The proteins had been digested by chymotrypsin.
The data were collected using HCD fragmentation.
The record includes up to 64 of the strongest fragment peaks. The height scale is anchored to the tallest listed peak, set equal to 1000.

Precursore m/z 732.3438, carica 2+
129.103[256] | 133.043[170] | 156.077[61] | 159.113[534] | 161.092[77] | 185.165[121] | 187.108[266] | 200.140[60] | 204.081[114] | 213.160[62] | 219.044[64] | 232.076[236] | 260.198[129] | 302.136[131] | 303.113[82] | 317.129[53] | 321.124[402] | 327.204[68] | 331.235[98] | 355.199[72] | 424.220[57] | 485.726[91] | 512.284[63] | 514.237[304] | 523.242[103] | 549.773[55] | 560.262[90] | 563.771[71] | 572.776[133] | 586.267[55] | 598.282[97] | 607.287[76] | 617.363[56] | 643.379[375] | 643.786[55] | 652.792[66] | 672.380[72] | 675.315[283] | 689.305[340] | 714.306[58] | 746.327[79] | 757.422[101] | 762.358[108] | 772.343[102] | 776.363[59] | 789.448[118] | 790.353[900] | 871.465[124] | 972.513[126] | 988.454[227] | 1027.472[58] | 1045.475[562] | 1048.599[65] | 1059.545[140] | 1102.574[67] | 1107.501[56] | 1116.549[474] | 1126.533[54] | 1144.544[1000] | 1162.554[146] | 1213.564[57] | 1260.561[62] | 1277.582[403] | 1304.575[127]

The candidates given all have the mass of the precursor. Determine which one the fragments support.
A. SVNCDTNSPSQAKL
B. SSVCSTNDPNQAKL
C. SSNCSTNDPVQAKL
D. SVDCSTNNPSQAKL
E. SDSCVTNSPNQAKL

SVDCSTNNPSQAKL, listed as D. Matches among the b and y ions: 5 for A, 2 for B, 2 for C, 11 for D and 5 for E.

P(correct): 99%
Matched peaks:
a2: 159.113
b2: 187.108
y2: 260.198
b3: 302.136
y3: 331.235
int. PSQAK: 512.284
y11-18^2: 572.776
y6: 643.379
y7: 757.422
y8: 871.465
y9: 972.513
y10: 1059.545
y11-18: 1144.544
y11: 1162.554
y12-17: 1260.561
y12: 1277.582